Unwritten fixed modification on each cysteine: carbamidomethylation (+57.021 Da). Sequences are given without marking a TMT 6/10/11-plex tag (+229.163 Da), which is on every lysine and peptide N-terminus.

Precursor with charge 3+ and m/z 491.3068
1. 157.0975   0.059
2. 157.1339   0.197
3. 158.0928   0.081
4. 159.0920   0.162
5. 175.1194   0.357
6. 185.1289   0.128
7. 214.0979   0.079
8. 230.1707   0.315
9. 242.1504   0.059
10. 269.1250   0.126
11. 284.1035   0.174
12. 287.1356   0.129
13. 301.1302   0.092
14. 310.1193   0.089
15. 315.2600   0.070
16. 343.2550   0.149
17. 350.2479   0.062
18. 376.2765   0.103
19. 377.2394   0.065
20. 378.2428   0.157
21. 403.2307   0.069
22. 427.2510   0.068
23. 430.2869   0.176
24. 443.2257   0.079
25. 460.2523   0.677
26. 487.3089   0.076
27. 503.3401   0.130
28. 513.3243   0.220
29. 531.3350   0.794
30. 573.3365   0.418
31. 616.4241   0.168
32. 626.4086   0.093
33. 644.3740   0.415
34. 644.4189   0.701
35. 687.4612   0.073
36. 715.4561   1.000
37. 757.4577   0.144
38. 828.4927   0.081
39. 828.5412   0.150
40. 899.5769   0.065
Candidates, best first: {"LSTIALALGVER": "99%"}
Modifications: only the fixed ones
Elemental formula: C63[13C]4H119N16[15N]O19
Share of listed intensity explained: 85%
Precursor neutral mass: 1470.899 Da
Order not fixed by the main ion series: V10-E11
Fragment assignments:
- internal-GV, 157.0975
- internal-IA-CO, 157.1339
- y(1)-NH3+, 158.0928
- y(1)+, 175.1194
- internal-IA, 185.1289
- whole tag, 230.1707
- internal-ALG, 242.1504
- y(2)-NH3+, 287.1356
- a(1)+, 315.2600
- b(1)+, 343.2550
- y(3)+, 403.2307
- b(2)+, 430.2869
- y(4)-NH3+, 443.2257
- y(4)+, 460.2523
- a(3)+, 503.3401
- b(3)-H2O+, 513.3243
- b(3)+, 531.3350
- y(5)+, 573.3365
- a(4)+, 616.4241
- b(4)-H2O+, 626.4086
- y(6)+, 644.3740
- b(4)+, 644.4189
- a(5)+, 687.4612
- b(5)+, 715.4561
- y(7)+, 757.4577
- y(8)+, 828.4927
- b(6)+, 828.5412
- b(7)+, 899.5769

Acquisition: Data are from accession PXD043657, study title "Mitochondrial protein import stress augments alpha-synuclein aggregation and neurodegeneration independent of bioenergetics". Organism(s): Mus musculus. Sample conditions: material: spinal cord, Triton X-100 insoluble fraction; extract: 0.5% Triton X-100 insoluble fraction. Cleavage enzyme: trypsin. The peptides were measured on Orbitrap Fusion Lumos.